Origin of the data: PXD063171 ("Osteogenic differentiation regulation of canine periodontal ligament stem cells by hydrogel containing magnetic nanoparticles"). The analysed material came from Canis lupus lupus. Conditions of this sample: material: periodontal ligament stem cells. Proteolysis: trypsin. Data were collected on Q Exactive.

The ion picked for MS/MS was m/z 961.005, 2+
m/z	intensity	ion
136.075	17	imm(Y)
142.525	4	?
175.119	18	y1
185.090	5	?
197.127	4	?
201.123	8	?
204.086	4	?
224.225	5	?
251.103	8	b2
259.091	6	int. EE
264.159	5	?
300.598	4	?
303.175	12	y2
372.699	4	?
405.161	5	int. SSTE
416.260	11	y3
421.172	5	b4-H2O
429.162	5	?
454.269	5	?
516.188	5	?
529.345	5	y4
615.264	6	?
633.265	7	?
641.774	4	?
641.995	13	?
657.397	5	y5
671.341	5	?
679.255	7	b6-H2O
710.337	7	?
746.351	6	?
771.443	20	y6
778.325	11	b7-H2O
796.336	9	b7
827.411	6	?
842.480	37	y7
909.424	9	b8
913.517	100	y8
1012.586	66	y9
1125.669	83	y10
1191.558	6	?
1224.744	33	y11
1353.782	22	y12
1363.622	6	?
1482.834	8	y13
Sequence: YSSTEEVLVAANQIIQR [confident]
PTMs: none
Molecular formula: C83H137N23O29
Theoretical neutral mass: 1919.9953 Da
Intensity explained: 80%
Protein: Integrin alpha-1 (ITGA1, A0A8C0R9C3)
Protein positions: 256-272
Organism: Canis lupus
Measured neutral mass: 1919.995 Da